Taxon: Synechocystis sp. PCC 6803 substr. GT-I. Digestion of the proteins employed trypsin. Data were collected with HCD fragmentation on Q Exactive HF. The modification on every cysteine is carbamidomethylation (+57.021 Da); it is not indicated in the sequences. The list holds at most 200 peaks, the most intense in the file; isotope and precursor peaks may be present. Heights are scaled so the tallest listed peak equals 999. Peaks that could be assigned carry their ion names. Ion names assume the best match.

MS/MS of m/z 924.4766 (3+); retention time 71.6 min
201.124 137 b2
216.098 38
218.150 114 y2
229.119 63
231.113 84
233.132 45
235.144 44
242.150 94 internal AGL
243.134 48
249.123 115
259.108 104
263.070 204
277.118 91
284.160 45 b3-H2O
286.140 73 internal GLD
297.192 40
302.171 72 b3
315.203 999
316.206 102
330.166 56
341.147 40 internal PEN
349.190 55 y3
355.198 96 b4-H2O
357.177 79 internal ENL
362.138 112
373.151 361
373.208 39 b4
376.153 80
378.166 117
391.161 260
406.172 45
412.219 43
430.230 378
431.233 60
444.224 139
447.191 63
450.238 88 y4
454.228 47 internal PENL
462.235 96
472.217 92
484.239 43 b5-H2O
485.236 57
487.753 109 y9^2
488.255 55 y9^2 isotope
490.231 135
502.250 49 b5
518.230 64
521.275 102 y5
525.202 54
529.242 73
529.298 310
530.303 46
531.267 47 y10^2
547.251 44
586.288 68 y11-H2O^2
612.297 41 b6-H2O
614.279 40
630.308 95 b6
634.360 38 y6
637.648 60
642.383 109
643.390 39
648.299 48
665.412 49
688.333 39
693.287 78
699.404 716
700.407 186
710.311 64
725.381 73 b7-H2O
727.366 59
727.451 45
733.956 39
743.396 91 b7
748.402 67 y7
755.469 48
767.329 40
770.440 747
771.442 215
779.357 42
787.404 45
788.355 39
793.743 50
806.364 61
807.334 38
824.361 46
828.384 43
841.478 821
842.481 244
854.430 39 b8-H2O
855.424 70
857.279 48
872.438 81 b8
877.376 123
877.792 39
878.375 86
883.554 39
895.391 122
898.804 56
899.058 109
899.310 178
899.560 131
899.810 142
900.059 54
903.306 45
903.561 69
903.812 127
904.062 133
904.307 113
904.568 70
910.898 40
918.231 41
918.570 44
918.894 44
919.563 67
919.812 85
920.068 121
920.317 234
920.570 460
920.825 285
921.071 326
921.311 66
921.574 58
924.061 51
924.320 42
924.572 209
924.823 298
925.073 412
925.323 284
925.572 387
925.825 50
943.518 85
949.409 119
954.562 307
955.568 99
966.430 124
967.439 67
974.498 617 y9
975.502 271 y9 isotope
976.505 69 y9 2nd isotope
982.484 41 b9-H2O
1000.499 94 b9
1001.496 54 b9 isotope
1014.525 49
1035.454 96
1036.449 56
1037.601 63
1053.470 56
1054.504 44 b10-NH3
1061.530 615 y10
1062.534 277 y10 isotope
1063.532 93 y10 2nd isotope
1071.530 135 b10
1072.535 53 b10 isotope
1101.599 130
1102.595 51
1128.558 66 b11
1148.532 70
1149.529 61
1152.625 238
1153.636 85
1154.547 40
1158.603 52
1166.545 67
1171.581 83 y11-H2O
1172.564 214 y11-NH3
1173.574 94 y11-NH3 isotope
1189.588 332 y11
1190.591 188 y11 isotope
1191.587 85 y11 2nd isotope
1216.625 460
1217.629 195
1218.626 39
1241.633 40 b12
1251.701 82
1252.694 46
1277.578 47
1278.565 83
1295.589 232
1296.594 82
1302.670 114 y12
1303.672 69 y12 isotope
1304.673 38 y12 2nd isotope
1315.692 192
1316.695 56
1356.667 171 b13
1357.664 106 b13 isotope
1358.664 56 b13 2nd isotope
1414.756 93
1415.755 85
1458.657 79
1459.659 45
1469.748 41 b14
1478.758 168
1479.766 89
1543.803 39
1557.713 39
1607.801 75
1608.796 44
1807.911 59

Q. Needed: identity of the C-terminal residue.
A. Lysine, K.

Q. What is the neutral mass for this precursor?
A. Evaluating 3 × (m/z − 1.00728) gives 2770.408 Da.

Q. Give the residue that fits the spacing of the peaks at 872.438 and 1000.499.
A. The difference is 128.061, which corresponds to glutamine (Q), residue mass 128.059.

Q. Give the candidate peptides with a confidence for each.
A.
1) SLTAEQLEQAGLDLLQSPENLATMAK (prob. 99%)
Apparently also in the isolation window: EFNVGYNAASLEYVDM[+15.9949]LAAGIVDPAK [z=3] - b2 277.118, y3 315.203, b3 391.161, y4 430.230, b4 490.231, y5 529.298, b5 547.251, y6 642.383, y7 699.404, b6 710.311, y8 770.440, b7 824.361, y9 841.478, b8 895.391, y10 954.562, b9 966.430, b10 1053.470, y11 1101.599, b11 1166.545, y12 1216.625, b12 1295.589, y13 1315.692, b13 1458.657, y14 1478.758, b14 1557.713, y15 1607.801, y17 1807.911